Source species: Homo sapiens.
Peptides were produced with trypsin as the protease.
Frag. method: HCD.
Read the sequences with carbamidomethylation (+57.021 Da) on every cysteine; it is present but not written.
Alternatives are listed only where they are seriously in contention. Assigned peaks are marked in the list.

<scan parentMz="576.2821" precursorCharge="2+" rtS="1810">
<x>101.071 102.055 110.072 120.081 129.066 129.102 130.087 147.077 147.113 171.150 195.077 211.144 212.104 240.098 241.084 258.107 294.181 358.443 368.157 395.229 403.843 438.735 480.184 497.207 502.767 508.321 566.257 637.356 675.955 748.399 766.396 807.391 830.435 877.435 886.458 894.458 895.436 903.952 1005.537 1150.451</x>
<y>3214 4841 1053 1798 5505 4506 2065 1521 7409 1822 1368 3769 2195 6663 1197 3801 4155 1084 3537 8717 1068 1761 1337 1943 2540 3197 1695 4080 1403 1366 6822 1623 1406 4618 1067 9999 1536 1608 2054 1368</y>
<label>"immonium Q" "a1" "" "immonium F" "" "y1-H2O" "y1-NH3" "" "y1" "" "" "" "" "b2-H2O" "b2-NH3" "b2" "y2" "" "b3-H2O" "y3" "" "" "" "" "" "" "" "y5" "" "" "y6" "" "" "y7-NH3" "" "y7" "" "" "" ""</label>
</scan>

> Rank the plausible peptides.
EQQEEITFK, probability 0.99

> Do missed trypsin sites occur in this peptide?
Missed sites: 0.

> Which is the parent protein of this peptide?
Mucin-6 (MUC6, Q6W4X9), residues 2353 to 2361.

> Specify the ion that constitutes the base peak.
m/z 894.458 is due to y7, that is, the last 7 residues (QEEITFK), charge 1+.

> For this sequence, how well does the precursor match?
A theoretical m/z of 576.2826 puts the error at -0.8 ppm.